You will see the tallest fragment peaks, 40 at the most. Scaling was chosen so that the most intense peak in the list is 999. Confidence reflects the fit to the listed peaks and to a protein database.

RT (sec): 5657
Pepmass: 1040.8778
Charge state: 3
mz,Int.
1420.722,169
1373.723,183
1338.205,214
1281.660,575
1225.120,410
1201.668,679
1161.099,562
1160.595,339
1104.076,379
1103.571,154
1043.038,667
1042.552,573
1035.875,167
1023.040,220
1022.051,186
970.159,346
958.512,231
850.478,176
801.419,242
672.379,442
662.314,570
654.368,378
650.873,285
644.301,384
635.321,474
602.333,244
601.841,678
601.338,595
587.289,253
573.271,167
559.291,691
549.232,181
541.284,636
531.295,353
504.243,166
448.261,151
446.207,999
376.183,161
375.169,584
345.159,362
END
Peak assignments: 635.321 -> y5 | 1201.668 -> y10 | 601.338 -> y10^2+ | 650.873 -> y11^2+ +V | 1022.051 -> y18^2+ | 1103.571 -> y19^2+ +Y | 1160.595 -> y20^2+ +N | 1225.120 -> y21^2+ +E | 1281.660 -> y22^2+ +L | 1338.205 -> y23^2+ +I | 375.169 -> b3 +TIC[Carbamidomethyl] | 446.207 -> b4 +A | 559.291 -> b5 +I | 672.379 -> b6 +L | 801.419 -> b7 +E | 1373.723 -> b24^2+ | 541.284 -> b5-H2O | 654.368 -> b6-H2O | 531.295 -> a5 | 345.159 -> int. IC[Carbamidomethyl]A | 601.841 -> y10^2+ isotope | 1104.076 -> y19^2+ isotope | 1161.099 -> y20^2+ isotope
Peptide: TIC[Carbamidomethyl]AILENYQTDDGILVPEVLKPYMPK
Confidence: fairly high
Formula: C141H226N32O43S2; Theoretical neutral mass: 3119.5923 Da; Precursor mass error: +6.2 ppm; Share of listed intensity explained: 68%; Bond coverage: 11 of 26; Neutral mass: 3119.612 Da; Residues whose order the peaks leave open: T1-C3, Q10-L16, P18-K22, P23-Y24, M25-K27

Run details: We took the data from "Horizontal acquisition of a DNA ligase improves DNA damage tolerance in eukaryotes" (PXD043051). This one is from Adineta vaga. Sample conditions: material: whole animal soluble protein extract. Proteins were cut into peptides with trypsin. The measurements were made on timsTOF Pro.